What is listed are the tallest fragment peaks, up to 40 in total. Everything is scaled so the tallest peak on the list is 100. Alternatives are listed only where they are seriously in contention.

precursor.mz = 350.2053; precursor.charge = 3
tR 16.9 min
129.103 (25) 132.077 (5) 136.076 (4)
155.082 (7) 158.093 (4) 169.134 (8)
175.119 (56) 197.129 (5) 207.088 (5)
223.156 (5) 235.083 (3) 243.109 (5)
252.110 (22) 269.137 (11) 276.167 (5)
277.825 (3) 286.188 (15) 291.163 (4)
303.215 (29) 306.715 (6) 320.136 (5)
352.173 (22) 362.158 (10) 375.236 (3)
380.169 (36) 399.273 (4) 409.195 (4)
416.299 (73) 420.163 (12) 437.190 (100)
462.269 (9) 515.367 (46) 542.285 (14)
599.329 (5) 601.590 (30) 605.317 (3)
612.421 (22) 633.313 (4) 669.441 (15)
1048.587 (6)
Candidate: HNQGPVIKR (confidence 0.99)
PTMs: none
Calculated monoisotopic mass: 1047.5938 Da
Intensity explained: 78%
Cleavages seen: 7 of 8
Organism: Homo sapiens
Peak assignments: int GP (155.08); y1-NH3 (158.09); int PV-CO (169.13); y1 (175.12); int PV (197.13); b2-NH3 (235.08); int NQ (243.11); b2 (252.11); y2-NH3 (286.19); y2 (303.22); y5^2 (306.72); a3 (352.17); b3-H2O (362.16); b3 (380.17); y3-NH3 (399.27); a4 (409.20); y3 (416.30); b4-NH3 (420.16); b4 (437.19); y4 (515.37); a6 (605.32); y5 (612.42); b6 (633.31); y6 (669.44)

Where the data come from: The sample was sourced from Homo sapiens. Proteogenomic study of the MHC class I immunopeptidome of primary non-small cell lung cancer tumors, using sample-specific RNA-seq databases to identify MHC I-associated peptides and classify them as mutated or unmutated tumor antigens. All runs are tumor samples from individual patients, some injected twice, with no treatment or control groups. Prep note: protease digestion skipped. MS used: orbitrap.